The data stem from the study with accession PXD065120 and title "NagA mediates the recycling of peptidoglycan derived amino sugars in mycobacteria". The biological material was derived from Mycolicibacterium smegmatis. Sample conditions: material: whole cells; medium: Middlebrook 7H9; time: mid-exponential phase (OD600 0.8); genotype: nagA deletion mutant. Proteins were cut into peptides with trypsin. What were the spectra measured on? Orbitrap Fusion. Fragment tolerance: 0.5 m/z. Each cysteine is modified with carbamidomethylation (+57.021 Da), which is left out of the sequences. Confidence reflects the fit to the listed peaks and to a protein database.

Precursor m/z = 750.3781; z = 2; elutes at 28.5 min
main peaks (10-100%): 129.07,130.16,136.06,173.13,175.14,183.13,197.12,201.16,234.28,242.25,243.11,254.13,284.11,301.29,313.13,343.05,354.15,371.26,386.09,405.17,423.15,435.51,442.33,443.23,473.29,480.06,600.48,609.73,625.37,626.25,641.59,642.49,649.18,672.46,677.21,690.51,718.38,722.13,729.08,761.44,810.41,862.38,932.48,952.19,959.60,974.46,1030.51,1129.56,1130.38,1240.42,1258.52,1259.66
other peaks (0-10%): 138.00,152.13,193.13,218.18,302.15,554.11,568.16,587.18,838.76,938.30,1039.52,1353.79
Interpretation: KIEVGYANGYGNSK (confidence 0.99)
Molecular formula: C66H102N18O22; Precursor mass error: +0.0 ppm; Matched intensity: 40%; Cleavages seen: 9 of 13; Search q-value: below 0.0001; From protein: Linear gramicidin synthetase subunit D (mps2, Q3L891); Position in protein: 2318-2331; Species: Mycolicibacterium smegmatis; Stretches of unproven order: K1-I2, G5-Y6, G11-N12, S13-K14
Fragment assignments: y2 234.28, y4 405.17, y5 568.16, y6 625.37, y8 810.41, y10 1030.51, y11 1129.56, y12 1258.52, b2 242.25, b3 371.26, b6 690.51, b7 761.44, b9 932.48, y1-H2O 129.07, b3-NH3 354.15, b6-H2O 672.46, a4 442.33, Y immonium 136.06, y11 iso1 1130.38, y12 iso1 1259.66